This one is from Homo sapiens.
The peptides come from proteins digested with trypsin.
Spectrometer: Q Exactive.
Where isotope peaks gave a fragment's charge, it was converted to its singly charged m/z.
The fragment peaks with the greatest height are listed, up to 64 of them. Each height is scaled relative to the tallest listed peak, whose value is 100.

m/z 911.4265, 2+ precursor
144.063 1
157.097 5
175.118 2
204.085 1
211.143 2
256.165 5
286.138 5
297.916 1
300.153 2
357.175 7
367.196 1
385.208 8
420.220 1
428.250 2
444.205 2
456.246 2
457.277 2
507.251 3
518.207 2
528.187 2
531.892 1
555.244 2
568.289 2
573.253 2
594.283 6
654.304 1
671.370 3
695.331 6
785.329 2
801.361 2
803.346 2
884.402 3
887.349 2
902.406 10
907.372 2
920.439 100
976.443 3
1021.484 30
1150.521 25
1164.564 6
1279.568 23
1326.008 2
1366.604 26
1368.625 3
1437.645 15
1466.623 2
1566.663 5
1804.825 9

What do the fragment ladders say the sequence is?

Precursor neutral mass is 1820.838 Da (m/z 911.4265, charge state 2+).

y ions in order from the C-terminus, measured from water plus a proton (19.018):
y1 175.118: +156.100 = R
y? 420.220: +245.102 = perhaps M + N (order unknown)
y? 507.251: +87.031 = S
y? 594.283: +87.032 = S
y? 695.331: +101.048 = T
y? 920.439: +225.108 = perhaps P + Q (order unknown)
y? 1021.484: +101.045 = T
y? 1150.521: +129.037 = E
y? 1279.568: +129.047 = E
y? 1366.604: +87.036 = S
y? 1437.645: +71.041 = A
Difference between MH+ and the last y ion: 384.20 = a gap of unknown composition

Reading from the N-terminal end, the b series starts at a proton (1.007):
b? 157.097: +156.090 = perhaps R, or G + V (order unknown)
b? 256.165: +99.068 = V
b? 385.208: +129.043 = E
b? 456.246: +71.038 = A
b? 801.361: +345.115 = a gap of unknown composition
b? 902.406: +101.045 = T

These singly charged ions give only part of the sequence: <gap 156.090>VEASEET<gap 225.108>TSS<gap 245.102>R.

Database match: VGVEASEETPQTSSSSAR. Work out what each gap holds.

- VG: calculated 156.090, observed 156.090
- PQ: calculated 225.111, observed 225.108
- SSA: calculated 245.101, observed 245.102
Whole peptide: calculated 1820.839 Da, measured 1820.838.

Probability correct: 99%
Marked peaks: 157.097 -> b_2 | 175.118 -> y_1 | 256.165 -> b_3 | 286.138 -> internal-GVE | 300.153 -> internal-VEA | 357.175 -> internal-GVEA | 367.196 -> b_4-H2O | 385.208 -> b_4 | 420.220 -> y_4 | 428.250 -> a_5 | 456.246 -> b_5 | 507.251 -> y_5 | 594.283 -> y_6 | 654.304 -> b_7-H2O | 695.331 -> y_7 | 801.361 -> b_8 | 884.402 -> b_9-H2O | 902.406 -> b_9 | 920.439 -> y_9 | 1021.484 -> y_10 | 1150.521 -> y_11 | 1279.568 -> y_12 | 1366.604 -> y_13 | 1437.645 -> y_14